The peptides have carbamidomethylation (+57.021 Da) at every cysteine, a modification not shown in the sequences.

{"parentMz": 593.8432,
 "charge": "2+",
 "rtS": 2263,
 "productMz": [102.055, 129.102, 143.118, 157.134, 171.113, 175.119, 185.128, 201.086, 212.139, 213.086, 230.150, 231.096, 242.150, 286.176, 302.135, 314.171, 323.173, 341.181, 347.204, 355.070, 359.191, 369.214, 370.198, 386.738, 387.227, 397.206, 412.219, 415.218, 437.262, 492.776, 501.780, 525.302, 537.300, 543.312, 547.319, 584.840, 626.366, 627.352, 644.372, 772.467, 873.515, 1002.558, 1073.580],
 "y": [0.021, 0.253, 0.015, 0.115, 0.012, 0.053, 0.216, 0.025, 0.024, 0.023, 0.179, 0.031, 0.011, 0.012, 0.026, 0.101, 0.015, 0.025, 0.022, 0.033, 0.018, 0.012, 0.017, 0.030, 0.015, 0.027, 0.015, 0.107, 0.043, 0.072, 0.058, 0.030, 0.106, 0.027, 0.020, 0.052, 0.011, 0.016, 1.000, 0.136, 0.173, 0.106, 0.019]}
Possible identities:
1. LAETKPTVATR [very strong]
Mods: none
Monoisotopic mass: 1185.6717 Da
Share of listed intensity explained: 89%
Bond coverage: 8 of 10
Observed mass: 1185.672 Da
Interpreted peaks: 175.12 (y1), 347.20 (y3), 547.32 (y5), 644.37 (y6), 772.47 (y7), 386.74 (y7^2), 873.52 (y8), 437.26 (y8^2), 1002.56 (y9), 501.78 (y9^2), 537.30 (y10^2), 185.13 (b2), 314.17 (b3), 415.22 (b4), 543.31 (b5), 626.37 (y6-18), 627.35 (y6-17), 492.78 (y9-18^2), 397.21 (b4-18), 525.30 (b5-18), 157.13 (a2), 286.18 (a3), 584.84 (precursor-18^2), 143.12 (internal VA-28), 171.11 (internal VA), 201.09 (internal AE), 212.14 (internal TK-18), 213.09 (internal ET-18), 230.15 (internal TK), 231.10 (internal ET), 302.14 (internal AET), 341.18 (internal ETK-18), 359.19 (internal ETK), 369.21 (internal PTVA), 102.06 (immonium E)

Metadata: Enzyme used for proteolysis: trypsin. Instrument: Orbitrap Exploris 480 (fragmentation by HCD).